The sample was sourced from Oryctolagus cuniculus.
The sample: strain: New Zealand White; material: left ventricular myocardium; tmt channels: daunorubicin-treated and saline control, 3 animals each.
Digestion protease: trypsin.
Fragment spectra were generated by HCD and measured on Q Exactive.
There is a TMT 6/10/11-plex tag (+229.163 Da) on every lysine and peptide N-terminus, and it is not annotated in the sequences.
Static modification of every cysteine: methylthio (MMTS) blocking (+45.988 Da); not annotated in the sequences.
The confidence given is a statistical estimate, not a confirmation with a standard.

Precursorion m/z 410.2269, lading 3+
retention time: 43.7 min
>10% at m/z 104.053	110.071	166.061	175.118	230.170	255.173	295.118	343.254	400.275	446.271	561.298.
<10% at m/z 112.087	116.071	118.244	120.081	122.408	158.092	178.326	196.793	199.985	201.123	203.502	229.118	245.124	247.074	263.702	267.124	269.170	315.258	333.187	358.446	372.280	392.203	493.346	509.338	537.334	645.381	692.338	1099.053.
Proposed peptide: LGHMDLASR
Assignment confidence: confident
Modified residues: only the fixed ones
Precursor error: -0.7 ppm
Share of listed intensity explained: 77%
Backbone bonds with an ion: 7 of 8
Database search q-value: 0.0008
From protein: Leucyl-cystinyl aminopeptidase (LNPEP, G1SFU4)
Protein positions: 782-790
Neutral mass: 1227.659 Da
Order taken from the database: A7-S8
Matched peaks: immonium M 104.053 | immonium H 110.071 | immonium R-NH3 112.087 | y1-NH3 158.092 | y1 175.118 | int DL-CO 201.123 | int DL 229.118 | intact tag 230.170 | y2-NH3 245.124 | int MD 247.074 | b3 2+ 269.170 | a1 315.258 | y3 333.187 | b1 343.254 | a2 372.280 | b5 2+ 392.203 | b2 400.275 | y4 446.271 | a3 509.338 | b3 537.334 | y5 561.298 | y6 692.338